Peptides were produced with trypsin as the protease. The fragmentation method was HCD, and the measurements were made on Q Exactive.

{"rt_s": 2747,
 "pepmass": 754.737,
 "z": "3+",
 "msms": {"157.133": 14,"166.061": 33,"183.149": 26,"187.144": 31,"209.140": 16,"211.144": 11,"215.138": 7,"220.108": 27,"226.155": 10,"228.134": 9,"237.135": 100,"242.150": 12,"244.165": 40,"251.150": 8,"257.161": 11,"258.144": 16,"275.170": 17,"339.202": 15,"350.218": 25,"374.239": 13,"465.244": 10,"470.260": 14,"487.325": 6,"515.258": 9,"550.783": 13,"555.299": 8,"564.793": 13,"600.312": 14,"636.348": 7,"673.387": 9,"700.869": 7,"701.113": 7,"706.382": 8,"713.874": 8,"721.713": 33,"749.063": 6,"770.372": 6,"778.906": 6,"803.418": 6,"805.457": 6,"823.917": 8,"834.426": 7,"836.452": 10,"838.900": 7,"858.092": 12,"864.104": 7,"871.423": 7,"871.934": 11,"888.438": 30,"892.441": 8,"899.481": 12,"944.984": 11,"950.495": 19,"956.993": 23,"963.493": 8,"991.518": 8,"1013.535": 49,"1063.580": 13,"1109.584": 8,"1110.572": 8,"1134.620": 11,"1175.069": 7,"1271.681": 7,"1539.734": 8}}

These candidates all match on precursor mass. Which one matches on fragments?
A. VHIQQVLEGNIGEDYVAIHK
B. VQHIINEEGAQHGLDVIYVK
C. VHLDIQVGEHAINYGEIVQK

It is C, VHLDIQVGEHAINYGEIVQK. Totals of matched b and y ions: 4 for A, 2 for B and 28 for C.

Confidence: 0.99
Peak annotations:
275.17 y2 +QK
374.24 y3 +V
487.33 y4 +I
244.17 y4++
673.39 y6 +GE
836.45 y7 +Y
950.50 y8 +N
1063.58 y9 +I
1134.62 y10 +A
1271.68 y11 +H
636.35 y11++
700.87 y12++ +E
778.91 y14++ +VG
899.48 y16++ +IQ
956.99 y17++ +D
1013.54 y18++ +L
721.71 y19+++ +H
237.14 b2 +VH
350.22 b3 +L
465.24 b4 +D
706.38 b6 +IQ
805.46 b7 +V
991.52 b9 +GE
564.79 b10++ +H
600.31 b11++ +A
713.87 b13++ +IN
823.92 b15++ +YG
888.44 b16++ +E
944.98 b17++ +I
257.16 y2-H2O
258.14 y2-NH3
834.43 y15-NH3++
1110.57 b10-H2O
209.14 a2
749.06 precursor-NH3+++
228.13 int QV
242.15 int IQ
251.15 int HL
470.26 int LDIQ